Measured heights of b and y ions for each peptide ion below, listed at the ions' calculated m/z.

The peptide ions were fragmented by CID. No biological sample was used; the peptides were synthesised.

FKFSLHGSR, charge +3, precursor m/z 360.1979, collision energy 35
  (131.579,1%) y2++
  (138.589,1%) b2++
  (160.090,1%) y3++
  (175.119,1%) y1
  (212.123,1%) b3++
  (228.619,15%) y4++
  (255.639,1%) b4++
  (262.151,1%) y2
  (276.171,10%) b2
  (285.161,7%) y5++
  (319.172,21%) y3
  (328.677,8%) y6++
  (380.711,8%) b6++
  (402.212,100%) y7++
  (409.221,1%) b7++
  (423.239,1%) b3
  (452.737,1%) b8++
  (456.231,8%) y4
  (466.259,17%) y8++
  (510.271,1%) b4
  (569.315,3%) y5
  (623.355,2%) b5
  (656.347,2%) y6
  (760.414,1%) b6
  (803.416,1%) y7
  (817.436,1%) b7

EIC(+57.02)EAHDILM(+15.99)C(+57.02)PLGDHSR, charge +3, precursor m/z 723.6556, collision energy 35
  (243.134,2%) b2
  (257.622,1%) y4++
  (262.151,4%) y2
  (286.133,3%) y5++
  (342.675,2%) y6++
  (391.201,23%) y7++
  (399.210,19%) y3
  (403.165,3%) b3
  (428.169,3%) b7++
  (471.217,21%) y8++
  (514.237,14%) y4
  (532.207,8%) b4
  (541.253,6%) b9++
  (544.734,28%) y9++
  (571.258,45%) y5
  (601.276,18%) y10++
  (603.244,3%) b5
  (614.770,16%) b10++
  (657.818,16%) y11++
  (684.342,20%) y6
  (694.786,10%) b11++
  (715.332,17%) y12++
  (740.303,2%) b6
  (743.312,2%) b12++
  (781.395,100%) y7
  (783.861,22%) y13++
  (799.854,3%) b13++
  (819.380,26%) y14++
  (828.365,3%) b14++
  (855.330,8%) b7
  (883.901,17%) y15++
  (941.426,38%) y8
  (954.408,11%) b16++
  (963.916,65%) y16++
  (968.414,14%) b8
  (997.924,3%) b17++
  (1020.458,2%) y17++
  (1081.498,16%) b9
  (1088.461,9%) y9
  (1201.545,9%) y10
  (1228.534,11%) b10
  (1314.629,1%) y11
  (1388.564,5%) b11
  (1429.656,1%) y12
  (1485.617,1%) b12
  (1598.701,1%) b13
  (1655.723,1%) b14
  (1770.750,1%) b15

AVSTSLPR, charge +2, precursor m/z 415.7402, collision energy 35
  (171.113,26%) b2
  (175.119,1%) y1
  (258.145,6%) b3
  (272.172,10%) y2
  (287.171,1%) y5++
  (330.687,10%) y6++
  (359.193,3%) b4
  (380.222,7%) y7++
  (385.256,12%) y3
  (446.225,5%) b5
  (472.288,14%) y4
  (559.309,7%) b6
  (573.336,10%) y5
  (656.361,1%) b7
  (660.367,100%) y6
  (759.436,1%) y7

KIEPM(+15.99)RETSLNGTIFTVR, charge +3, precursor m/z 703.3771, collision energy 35
  (242.186,2%) b2
  (274.187,1%) y2
  (308.162,1%) b5++
  (318.197,2%) y5++
  (371.229,9%) b3
  (375.235,3%) y3
  (386.213,2%) b6++
  (397.232,5%) y7++
  (450.734,1%) b7++
  (454.253,1%) y8++
  (468.282,3%) b4
  (501.258,3%) b8++
  (510.795,2%) y9++
  (522.303,19%) y4
  (554.311,2%) y10++
  (601.316,10%) b10++
  (615.317,4%) b5
  (635.388,13%) y5
  (658.337,16%) b11++
  (669.357,4%) y12++
  (686.848,10%) b12++
  (736.435,8%) y6
  (737.372,6%) b13++
  (771.418,4%) b6
  (793.457,28%) y7
  (820.925,1%) y14++
  (867.448,2%) b15++
  (869.451,100%) y15++
  (900.461,7%) b7
  (907.500,20%) y8
  (917.972,8%) b16++
  (933.973,81%) y16++
  (967.506,8%) b17++
  (990.515,74%) y17++
  (1001.508,1%) b8
  (1020.584,5%) y9
  (1088.541,1%) b9
  (1107.616,4%) y10
  (1201.625,2%) b10
  (1208.663,2%) y11
  (1337.706,1%) y12
  (1372.689,1%) b12
  (1473.737,1%) b13

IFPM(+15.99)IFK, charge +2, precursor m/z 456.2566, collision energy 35
  (147.113,1%) y1
  (261.160,36%) b2
  (294.181,1%) y2
  (326.180,11%) y5++
  (358.213,1%) b3
  (399.715,1%) y6++
  (407.265,1%) y3
  (505.248,1%) b4
  (554.301,1%) y4
  (618.332,1%) b5
  (651.353,100%) y5
  (765.400,1%) b6
  (798.422,1%) y6